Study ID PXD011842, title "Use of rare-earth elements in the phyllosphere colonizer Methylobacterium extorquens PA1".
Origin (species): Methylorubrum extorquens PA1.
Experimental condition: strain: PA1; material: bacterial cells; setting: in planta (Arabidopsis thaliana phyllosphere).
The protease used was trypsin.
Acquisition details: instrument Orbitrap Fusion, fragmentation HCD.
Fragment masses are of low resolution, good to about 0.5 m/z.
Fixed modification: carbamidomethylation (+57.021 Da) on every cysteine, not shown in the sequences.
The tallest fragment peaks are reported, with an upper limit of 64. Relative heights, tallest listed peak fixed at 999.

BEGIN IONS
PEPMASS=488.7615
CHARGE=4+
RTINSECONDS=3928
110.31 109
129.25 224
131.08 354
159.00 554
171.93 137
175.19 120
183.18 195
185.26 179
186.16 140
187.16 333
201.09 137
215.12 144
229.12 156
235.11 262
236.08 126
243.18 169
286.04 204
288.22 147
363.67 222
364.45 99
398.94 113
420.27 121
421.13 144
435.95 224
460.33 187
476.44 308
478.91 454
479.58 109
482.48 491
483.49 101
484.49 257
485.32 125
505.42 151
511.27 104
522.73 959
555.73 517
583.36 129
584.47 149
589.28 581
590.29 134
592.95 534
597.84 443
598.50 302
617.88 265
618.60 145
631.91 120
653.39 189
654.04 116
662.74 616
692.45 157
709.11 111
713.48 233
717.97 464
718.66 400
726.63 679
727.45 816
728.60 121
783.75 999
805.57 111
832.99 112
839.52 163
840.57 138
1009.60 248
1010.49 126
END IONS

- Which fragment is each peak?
  175.19 [y1 +R], 460.33 [y3 +VW], 589.28 [y4 +E], 363.67 [y5 2+ +H], 839.52 [y6 +I], 420.27 [y6 2+], 1009.60 [y8 +GL], 505.42 [y8 2+], 597.84 [y10 2+ +GK], 662.74 [y11 2+ +E], 783.75 [y13 2+ +LE], 522.73 [y13 3+], 832.99 [y14 2+ +V], 555.73 [y14 3+], 617.88 [y16 3+ +GE], 288.22 [b3 +TGE], 131.08 [a2], 726.63 [y5 or y12 2+], 484.49 [precursor-H2O 4+], 590.29 [y4 13C], 1010.49 [y8 13C]

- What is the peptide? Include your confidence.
  TGEVLEEGKGLIHEVWR (confident, 99%)

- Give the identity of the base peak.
  m/z 783.75 is y13 2+: the last 13 residues (LEEGKGLIHEVWR), charge 2+.

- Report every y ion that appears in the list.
  y1, y3, y4, y5, y6, y8, y10, y11, y13, y14 and y16.